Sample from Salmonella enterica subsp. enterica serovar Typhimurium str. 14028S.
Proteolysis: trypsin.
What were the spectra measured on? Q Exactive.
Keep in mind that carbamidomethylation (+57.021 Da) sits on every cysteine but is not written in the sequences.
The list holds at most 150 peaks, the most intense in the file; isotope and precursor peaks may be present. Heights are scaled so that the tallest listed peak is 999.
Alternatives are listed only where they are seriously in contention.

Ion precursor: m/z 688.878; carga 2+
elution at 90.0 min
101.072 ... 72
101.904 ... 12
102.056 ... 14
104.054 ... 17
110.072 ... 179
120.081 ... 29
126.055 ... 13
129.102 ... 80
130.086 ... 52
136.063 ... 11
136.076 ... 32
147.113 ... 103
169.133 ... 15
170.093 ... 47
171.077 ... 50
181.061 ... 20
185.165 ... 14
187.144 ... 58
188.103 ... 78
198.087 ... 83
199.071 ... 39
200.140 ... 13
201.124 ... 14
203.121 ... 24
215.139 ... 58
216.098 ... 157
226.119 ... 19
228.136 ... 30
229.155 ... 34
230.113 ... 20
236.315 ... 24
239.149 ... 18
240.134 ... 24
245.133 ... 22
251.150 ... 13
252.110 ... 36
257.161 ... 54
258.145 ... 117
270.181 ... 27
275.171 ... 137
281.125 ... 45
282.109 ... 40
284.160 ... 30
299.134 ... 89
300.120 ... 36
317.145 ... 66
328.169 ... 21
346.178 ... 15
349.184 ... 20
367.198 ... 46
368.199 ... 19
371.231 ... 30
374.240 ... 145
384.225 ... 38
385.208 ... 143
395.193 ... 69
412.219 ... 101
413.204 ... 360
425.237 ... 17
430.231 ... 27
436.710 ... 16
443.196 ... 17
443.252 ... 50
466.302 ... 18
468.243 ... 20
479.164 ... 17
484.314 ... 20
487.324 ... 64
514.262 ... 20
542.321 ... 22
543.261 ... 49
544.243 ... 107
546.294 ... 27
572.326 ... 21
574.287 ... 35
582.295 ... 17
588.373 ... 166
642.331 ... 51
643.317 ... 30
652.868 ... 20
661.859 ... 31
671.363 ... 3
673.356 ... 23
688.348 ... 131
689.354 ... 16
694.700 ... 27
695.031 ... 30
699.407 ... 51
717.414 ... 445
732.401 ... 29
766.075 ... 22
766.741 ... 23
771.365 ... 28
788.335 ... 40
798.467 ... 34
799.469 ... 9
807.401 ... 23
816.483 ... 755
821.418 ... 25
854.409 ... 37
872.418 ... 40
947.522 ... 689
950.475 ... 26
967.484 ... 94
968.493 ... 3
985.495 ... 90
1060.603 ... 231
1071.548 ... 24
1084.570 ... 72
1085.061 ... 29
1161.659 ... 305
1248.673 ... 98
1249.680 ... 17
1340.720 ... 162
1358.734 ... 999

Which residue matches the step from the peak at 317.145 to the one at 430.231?
The residue mass of leucine or isoleucine (L/I) is 113.084, which matches the gap of 113.086.

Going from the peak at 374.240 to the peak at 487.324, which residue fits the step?
They sit 113.084 apart, and that matches leucine or isoleucine (L/I) (residue mass 113.084).

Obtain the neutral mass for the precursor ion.
From (m/z − 1.00728) × 2 we get 1375.741 Da.

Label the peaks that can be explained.
147.113 (y1 +K), 275.171 (y2 +Q), 374.240 (y3 +V), 487.324 (y4 +L), 588.373 (y5 +T), 717.414 (y6 +E), 816.483 (y7 +V), 947.522 (y8 +M), 1060.603 (y9 +L), 1161.659 (y10 +T), 216.098 (b2 +QS), 317.145 (b3 +T), 430.231 (b4 +L), 129.102 (y1-H2O), 130.086 (y1-NH3), 257.161 (y2-H2O), 258.145 (y2-NH3), 699.407 (y6-H2O), 798.467 (y7-H2O), 572.326 (y10-H2O++), 198.087 (b2-H2O), 199.071 (b2-NH3), 299.134 (b3-H2O), 300.120 (b3-NH3), 412.219 (b4-H2O), 413.204 (b4-NH3), 543.261 (b5-H2O), 544.243 (b5-NH3), 642.331 (b6-H2O), 643.317 (b6-NH3), 771.365 (b7-H2O), 872.418 (b8-H2O), 985.495 (b9-H2O), 1084.570 (b10-H2O), 101.072 (a1), 188.103 (a2), 187.144 (int TL-CO), 200.140 (int VQ-CO), 215.139 (int TL), 228.136 (int VQ), 245.133 (int LM), 328.169 (int TLM-H2O), 346.178 (int TLM), 443.252 (int VETL), 102.056 (Imm-E), 104.054 (Imm-M), 799.469 (y7-H2O isotope)

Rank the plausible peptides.
QSTLMVETLVQK
Probability: 99%